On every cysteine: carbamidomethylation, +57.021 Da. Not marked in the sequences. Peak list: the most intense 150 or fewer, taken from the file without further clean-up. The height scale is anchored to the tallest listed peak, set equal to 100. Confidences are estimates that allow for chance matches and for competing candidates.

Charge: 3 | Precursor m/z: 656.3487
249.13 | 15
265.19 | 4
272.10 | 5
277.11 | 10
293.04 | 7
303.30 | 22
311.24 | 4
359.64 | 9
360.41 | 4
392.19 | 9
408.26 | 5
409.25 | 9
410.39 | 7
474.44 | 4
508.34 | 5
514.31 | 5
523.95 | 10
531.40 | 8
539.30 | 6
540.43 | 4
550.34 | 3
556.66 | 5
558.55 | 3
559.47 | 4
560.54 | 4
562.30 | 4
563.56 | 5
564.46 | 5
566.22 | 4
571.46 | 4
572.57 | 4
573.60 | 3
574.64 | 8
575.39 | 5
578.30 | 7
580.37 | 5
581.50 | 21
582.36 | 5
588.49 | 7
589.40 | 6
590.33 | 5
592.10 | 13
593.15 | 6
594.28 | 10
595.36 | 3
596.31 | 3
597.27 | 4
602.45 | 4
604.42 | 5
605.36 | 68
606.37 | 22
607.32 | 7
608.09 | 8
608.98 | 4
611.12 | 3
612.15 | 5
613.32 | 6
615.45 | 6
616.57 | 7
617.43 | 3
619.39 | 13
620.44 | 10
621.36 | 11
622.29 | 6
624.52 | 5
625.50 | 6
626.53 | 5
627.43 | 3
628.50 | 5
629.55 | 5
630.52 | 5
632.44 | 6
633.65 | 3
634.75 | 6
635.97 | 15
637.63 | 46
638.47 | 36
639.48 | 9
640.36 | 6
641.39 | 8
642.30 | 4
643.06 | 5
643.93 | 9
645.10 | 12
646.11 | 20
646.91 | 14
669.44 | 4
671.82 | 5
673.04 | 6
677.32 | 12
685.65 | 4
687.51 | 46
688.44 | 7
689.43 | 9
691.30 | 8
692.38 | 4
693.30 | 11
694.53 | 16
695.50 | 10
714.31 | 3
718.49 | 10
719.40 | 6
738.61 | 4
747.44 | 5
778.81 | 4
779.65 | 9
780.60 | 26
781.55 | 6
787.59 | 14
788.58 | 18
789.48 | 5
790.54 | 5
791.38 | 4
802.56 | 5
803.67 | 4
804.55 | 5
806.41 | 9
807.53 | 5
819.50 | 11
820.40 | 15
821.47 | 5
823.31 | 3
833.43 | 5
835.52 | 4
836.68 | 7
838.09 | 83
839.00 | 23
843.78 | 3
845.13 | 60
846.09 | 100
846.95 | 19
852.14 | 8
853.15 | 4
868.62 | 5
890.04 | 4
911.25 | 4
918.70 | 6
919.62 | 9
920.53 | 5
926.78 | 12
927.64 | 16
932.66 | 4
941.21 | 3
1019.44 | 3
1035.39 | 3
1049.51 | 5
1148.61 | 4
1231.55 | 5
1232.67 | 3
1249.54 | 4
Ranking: unassigned

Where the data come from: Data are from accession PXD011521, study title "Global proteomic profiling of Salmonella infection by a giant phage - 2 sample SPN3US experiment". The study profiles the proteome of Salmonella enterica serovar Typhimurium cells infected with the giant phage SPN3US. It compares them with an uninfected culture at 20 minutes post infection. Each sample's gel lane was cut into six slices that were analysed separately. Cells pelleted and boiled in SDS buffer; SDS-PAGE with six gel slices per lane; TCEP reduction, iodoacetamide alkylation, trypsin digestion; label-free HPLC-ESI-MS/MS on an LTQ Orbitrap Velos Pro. The sample was digested using trypsin. The experiment used LTQ Orbitrap Velos as its mass spectrometer. The fragment scans are low resolution (about ±0.5 m/z).